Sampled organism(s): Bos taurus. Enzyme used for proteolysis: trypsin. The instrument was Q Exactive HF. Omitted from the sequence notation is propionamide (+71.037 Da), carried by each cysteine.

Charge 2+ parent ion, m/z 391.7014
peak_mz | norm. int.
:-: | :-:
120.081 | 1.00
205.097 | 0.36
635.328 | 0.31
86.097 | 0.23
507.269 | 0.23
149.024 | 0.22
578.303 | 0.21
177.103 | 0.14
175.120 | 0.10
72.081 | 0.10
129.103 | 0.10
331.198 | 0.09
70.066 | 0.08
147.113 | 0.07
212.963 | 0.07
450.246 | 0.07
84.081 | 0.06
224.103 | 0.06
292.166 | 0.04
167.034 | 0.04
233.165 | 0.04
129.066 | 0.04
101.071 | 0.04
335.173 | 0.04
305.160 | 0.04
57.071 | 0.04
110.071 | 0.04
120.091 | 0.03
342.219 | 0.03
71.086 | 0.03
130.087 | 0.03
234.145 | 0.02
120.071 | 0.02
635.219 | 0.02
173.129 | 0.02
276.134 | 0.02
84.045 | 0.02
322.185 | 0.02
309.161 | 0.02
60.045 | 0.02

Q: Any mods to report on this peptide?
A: The answer is no.

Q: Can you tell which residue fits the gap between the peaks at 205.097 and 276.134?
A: The gap equals 71.037 and corresponds to alanine (A), which has a residue mass of 71.037.

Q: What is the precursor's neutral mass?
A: Mass (neutral) 781.388 Da, computed as (m/z − 1.00728) × 2.

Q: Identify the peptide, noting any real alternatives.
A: FGAGGAFR, 99%

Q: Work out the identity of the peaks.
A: int(GA-CO) 101.071; immonium F 120.081; int(GA) 129.066; y1 175.120; a2 177.103; b2 205.097; b3 276.134; y2-NH3 305.160; y2 322.185; y4 450.246; y5 507.269; y6 578.303; y7 635.328

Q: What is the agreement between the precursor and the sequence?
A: Since the calculated m/z is 391.7008, the error works out to +1.4 ppm.

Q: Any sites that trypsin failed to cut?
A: No missed sites.

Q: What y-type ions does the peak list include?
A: y1, y2, y4, y5, y6 and y7.

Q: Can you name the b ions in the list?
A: b2 and b3.